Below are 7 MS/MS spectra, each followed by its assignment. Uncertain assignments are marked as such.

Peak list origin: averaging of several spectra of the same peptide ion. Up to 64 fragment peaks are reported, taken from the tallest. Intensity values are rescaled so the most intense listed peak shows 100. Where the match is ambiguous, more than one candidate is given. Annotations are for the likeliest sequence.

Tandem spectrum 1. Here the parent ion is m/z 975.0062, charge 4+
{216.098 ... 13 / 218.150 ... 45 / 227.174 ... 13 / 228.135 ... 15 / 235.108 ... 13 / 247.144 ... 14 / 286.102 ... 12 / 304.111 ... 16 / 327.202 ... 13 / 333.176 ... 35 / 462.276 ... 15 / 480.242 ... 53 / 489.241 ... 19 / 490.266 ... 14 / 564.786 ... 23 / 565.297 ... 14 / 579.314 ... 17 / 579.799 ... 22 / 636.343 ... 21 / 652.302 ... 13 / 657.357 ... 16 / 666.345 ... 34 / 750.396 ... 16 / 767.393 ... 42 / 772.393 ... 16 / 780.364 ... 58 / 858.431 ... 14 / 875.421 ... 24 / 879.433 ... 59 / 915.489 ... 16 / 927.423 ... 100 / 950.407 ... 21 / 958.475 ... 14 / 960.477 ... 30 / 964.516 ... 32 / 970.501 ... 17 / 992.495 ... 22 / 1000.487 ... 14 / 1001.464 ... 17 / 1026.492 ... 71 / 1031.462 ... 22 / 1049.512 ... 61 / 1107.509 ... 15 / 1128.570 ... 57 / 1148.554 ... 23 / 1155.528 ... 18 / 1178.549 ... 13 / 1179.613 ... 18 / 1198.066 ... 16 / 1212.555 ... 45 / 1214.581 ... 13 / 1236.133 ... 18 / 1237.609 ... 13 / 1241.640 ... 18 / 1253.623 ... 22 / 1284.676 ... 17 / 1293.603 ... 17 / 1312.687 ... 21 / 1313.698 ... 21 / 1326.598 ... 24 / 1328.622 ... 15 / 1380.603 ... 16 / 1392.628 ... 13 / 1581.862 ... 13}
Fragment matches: 218.150: y2; 772.393: y13²⁺; 858.431: y15²⁺; 964.516: y17²⁺; 1179.613: y21²⁺; 960.477: b8; 1128.570: b10; 564.786: b10²⁺; 1241.640: b11; 1312.687: b12; 462.276: y4-H2O; 1284.676: a12; 970.501: prec-H2O⁴⁺; 565.297: b10²⁺+i; 1313.698: b12+i
Best match: FETERPSLPAIALNTDN[Deamidated]VVLTAIANDRLHDEVYAK [60%]; or FETERPSLPAIALN[Deamidated]TDNVVLTAIANDRLHDEVYAK [30%]

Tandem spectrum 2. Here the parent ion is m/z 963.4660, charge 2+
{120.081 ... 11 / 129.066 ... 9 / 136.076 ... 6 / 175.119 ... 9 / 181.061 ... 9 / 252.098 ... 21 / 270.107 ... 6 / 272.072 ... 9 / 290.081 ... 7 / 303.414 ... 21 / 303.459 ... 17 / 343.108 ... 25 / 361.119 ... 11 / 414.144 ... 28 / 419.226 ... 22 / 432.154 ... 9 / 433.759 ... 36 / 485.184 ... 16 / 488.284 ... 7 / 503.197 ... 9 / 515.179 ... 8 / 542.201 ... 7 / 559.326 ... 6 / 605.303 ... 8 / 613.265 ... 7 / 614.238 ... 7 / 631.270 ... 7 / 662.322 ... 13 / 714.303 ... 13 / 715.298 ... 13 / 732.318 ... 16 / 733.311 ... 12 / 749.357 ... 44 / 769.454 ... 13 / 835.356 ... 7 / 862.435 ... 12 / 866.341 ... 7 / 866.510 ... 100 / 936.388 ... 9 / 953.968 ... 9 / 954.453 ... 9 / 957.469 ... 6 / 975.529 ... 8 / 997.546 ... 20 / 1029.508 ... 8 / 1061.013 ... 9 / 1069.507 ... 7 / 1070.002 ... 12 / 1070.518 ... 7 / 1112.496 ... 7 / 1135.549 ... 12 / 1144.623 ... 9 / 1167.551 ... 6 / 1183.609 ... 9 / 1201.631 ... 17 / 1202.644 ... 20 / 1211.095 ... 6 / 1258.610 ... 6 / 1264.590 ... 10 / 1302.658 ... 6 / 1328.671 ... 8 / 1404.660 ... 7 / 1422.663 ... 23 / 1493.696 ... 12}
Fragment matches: 175.119: y1; 488.284: y4; 559.326: y5; 769.454: y7; 866.510: y8; 997.546: y9; 1144.623: y10; 1201.631: y11; 1302.658: y12; 1183.609: y11-H2O; 954.453: prec-H2O²⁺; 120.081: imm(F); 1202.644: y11+i
Best match: GFSAM[Oxidation]NTGFMPPLAAIER [99%]
Mods: oxidation on M5
Formula: C85H132N22O25S2
Share of listed intensity explained: 28%
Stretches of unproven order: G1-N6, P12-L13, A15-E17

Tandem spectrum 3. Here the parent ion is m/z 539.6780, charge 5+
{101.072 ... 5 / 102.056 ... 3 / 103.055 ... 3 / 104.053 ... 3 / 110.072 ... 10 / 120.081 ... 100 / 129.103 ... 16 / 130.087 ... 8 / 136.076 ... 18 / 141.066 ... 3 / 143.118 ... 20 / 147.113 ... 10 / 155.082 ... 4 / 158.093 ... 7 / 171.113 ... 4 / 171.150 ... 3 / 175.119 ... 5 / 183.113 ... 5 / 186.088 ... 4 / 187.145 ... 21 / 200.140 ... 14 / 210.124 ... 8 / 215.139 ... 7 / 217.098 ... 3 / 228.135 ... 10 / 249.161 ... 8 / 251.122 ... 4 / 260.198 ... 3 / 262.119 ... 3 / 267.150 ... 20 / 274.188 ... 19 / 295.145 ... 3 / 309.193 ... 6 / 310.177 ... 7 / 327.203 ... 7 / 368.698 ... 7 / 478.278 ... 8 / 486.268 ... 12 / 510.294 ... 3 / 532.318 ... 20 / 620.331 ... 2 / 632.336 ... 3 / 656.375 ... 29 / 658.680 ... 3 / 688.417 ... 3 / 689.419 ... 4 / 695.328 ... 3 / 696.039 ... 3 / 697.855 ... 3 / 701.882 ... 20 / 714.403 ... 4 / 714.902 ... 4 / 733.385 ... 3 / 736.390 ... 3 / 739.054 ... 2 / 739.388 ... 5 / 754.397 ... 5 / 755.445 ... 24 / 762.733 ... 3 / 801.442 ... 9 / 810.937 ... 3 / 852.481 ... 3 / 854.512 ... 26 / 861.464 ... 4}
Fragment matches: 147.113: y1; 260.198: y2; 510.294: y4; 736.390: y6; 368.698: y6²⁺; 632.336: y10²⁺; 697.855: y11²⁺; 754.397: y12²⁺; 810.937: y13²⁺; 861.464: y14²⁺; 620.331: y15³⁺; 696.039: y17³⁺; 739.054: y18³⁺; 762.733: y19³⁺; 295.145: b2; 129.103: y1-H2O; 130.087: y1-NH3; 267.150: a2; 102.056: imm(E); 104.053: imm(M); 110.072: imm(H); 120.081: imm(F); 136.076: imm(Y); 739.388: y18³⁺+i
Best match: FFNAEINHTILMHRPHPESYIK [99%]
Mods: none
Formula: C124H184N34O32S
Share of listed intensity explained: 40%
Stretches of unproven order: I6-N7, H13-H16, P17-E18, S19-Y20

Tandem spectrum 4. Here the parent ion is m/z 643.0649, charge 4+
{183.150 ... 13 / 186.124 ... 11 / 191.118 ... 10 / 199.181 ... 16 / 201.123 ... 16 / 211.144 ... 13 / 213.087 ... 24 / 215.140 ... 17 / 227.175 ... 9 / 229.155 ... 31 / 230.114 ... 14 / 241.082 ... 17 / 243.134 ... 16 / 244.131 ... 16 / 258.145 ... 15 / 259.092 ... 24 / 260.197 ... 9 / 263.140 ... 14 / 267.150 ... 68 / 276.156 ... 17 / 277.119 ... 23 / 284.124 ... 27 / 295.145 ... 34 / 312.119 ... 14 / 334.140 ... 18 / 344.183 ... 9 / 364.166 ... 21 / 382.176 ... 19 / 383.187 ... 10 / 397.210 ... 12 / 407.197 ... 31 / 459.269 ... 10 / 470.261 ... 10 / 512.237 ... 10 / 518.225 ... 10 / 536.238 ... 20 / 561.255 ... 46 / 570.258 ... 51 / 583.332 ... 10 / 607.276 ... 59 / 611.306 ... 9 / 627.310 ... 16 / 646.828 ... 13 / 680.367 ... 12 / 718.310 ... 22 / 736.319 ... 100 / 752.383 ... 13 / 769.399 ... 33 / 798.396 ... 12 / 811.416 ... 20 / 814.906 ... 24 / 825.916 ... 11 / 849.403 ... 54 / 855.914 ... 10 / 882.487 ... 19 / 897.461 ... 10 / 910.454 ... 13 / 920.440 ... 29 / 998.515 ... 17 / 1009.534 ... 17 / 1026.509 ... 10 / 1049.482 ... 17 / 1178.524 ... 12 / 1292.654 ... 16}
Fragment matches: 276.156: y2; 407.197: y3; 536.238: y4; 607.276: y5; 736.319: y6; 849.403: y7; 920.440: y8; 1049.482: y9; 1178.524: y10; 295.145: b2; 382.176: b3; 1009.534: b9; 611.306: b11²⁺; 1292.654: b12; 646.828: b12²⁺; 258.145: y2-H2O; 518.225: y4-H2O; 718.310: y6-H2O; 364.166: b3-H2O; 267.150: a2; 183.150: int LP-CO; 201.123: int SI; 211.144: int LP; 213.087: int PD; 215.140: int IE-CO; 241.082: int EE-H2O; 243.134: int IE; 259.092: int EE; 284.124: int PDA; 383.187: int PDAV; 397.210: int LPDA; 512.237: int PDAVE
Best match: FFSIDGTKLPDAVEEAIEAEMEK [99%]
Mods: none
Formula: C114H177N25O40S
Share of listed intensity explained: 59%
Stretches of unproven order: I4-L9, P10-D11, E22-K23

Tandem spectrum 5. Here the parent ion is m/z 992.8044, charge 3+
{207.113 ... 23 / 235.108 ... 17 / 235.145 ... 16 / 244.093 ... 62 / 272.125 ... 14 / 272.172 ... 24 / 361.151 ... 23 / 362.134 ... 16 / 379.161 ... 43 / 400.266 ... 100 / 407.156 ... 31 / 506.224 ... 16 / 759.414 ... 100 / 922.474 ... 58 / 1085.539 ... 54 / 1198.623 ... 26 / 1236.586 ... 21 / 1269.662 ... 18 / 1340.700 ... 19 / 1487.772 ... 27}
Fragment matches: 272.172: y2; 400.266: y3; 759.414: y6; 922.474: y7; 1085.539: y8; 1198.623: y9; 1269.662: y10; 1340.700: y11; 1487.772: y12; 244.093: b3; 407.156: b4; 506.224: b5; 379.161: a4; 207.113: int AY-CO; 235.108: int AY; 272.125: int DVG
Best match: GDAYVTSDVGQHQMFAALYYPFDKPR [90%]
Mods: none
Formula: C136H194N34O40S
Share of listed intensity explained: 89%
Stretches of unproven order: G1-A3, T6-M14, P21-D23, P25-R26

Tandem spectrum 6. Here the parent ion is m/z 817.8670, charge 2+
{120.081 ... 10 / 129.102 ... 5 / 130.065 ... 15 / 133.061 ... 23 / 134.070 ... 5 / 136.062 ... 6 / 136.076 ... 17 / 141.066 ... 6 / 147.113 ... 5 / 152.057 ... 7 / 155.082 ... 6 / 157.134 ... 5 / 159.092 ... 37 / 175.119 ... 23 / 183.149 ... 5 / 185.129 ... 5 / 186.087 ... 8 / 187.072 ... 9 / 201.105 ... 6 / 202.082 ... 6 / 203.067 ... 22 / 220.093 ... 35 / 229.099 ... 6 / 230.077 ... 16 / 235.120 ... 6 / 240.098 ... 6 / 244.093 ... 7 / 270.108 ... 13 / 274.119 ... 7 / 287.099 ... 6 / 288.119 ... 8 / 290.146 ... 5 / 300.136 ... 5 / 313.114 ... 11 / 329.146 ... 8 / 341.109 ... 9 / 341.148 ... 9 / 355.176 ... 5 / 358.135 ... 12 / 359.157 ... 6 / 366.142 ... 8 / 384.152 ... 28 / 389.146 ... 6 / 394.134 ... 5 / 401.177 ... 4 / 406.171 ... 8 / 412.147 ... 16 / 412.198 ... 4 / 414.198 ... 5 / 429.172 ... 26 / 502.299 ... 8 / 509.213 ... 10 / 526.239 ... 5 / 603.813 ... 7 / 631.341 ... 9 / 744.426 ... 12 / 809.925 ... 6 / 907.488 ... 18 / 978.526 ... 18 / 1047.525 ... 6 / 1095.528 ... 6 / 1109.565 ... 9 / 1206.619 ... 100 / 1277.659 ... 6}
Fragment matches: 133.061: y1; 220.093: y2; 406.171: y3; 187.072: b2; 288.119: b3; 359.157: b4; 202.082: y2-H2O; 203.067: y2-NH3; 389.146: y3-NH3; 270.108: b3-H2O; 341.148: b4-H2O; 355.176: int PWA; 412.198: int GPWA; 159.092: imm(W)
Best match: GETAMTINGPWAWSN [90%]
Mods: none
Formula: C72H103N19O23S
Share of listed intensity explained: 26%
Stretches of unproven order: G1-E2, M5-A12

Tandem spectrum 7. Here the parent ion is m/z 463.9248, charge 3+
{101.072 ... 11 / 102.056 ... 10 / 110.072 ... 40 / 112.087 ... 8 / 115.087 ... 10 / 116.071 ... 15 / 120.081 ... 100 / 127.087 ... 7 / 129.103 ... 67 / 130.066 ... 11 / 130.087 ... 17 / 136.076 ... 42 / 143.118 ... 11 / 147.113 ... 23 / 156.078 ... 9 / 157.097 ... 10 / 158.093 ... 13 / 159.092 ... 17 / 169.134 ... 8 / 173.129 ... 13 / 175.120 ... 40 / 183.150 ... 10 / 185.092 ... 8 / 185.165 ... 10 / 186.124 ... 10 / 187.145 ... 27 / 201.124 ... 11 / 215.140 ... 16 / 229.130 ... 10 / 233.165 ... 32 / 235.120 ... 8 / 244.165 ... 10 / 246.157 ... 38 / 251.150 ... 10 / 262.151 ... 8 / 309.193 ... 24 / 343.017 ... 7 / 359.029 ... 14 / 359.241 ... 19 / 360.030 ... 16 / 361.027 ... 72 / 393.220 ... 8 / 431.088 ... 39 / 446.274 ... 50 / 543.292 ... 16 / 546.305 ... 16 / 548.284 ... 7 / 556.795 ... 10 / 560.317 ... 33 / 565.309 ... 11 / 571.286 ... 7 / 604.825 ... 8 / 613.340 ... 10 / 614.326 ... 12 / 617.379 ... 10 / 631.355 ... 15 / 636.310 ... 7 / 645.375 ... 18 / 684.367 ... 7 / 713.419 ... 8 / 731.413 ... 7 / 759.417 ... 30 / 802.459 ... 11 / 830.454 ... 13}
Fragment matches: 175.120: y1; 246.157: y2; 359.241: y3; 446.274: y4; 560.317: y5; 631.355: y6; 565.309: y10²⁺; 546.305: b4; 645.375: b5; 759.417: b6; 830.454: b7; 158.093: y1-NH3; 229.130: y2-NH3; 543.292: y5-NH3; 613.340: y6-H2O; 614.326: y6-NH3; 556.795: y10-NH3²⁺; 233.165: a2; 617.379: a5; 731.413: a6; 802.459: a7; 173.129: int SL-CO; 201.124: int SL; 102.056: imm(E); 112.087: imm(R-NH3); 120.081: imm(F)
Best match: FIREVNANSLAR [99%]
Mods: none
Formula: C60H100N20O18
Share of listed intensity explained: 46%
Stretches of unproven order: F1-I2, R3-E4

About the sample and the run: The sample was taken from Escherichia coli. Fragmentation used: HCD.